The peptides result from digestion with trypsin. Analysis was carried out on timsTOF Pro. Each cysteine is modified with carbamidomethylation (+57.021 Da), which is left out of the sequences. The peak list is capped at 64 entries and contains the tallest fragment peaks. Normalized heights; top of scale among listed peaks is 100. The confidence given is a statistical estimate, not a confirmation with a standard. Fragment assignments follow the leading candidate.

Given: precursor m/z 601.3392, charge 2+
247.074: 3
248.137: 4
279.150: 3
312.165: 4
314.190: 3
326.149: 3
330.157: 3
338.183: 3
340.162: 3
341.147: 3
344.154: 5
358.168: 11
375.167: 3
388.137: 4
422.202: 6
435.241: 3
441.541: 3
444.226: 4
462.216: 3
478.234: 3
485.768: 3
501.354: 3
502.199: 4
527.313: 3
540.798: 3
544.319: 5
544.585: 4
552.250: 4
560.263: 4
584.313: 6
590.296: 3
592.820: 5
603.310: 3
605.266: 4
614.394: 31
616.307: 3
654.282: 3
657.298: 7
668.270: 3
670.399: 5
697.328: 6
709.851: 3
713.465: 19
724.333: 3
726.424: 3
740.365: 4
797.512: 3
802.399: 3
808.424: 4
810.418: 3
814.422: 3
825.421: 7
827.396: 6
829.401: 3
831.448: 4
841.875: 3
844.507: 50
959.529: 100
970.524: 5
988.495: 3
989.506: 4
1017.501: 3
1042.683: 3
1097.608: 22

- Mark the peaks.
  y(5) 614.39, y(6) +V 713.47, y(7) +M 844.51, y(8) +D 959.53, y(9)²⁺ +K 544.32, b(3) +NKD 358.17, b(3)-H2O 340.16, b(3)-NH3 341.15, p-NH3²⁺ 592.82, int DM 247.07, int KDM 375.17, int MVNV 444.23

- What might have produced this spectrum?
    NKDMVNVILR: very high, 99%

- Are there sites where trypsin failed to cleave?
  1 (after K2).

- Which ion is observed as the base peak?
  It is y(8) at m/z 959.529: the last 8 residues (DMVNVILR), charge 1+.

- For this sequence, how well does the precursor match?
  m/z (calc) = 601.3397; error = -0.9 ppm.

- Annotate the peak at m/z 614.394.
  The annotation at m/z 614.394 is y(5), which stands for the last 5 residues (NVILR), charge 1+.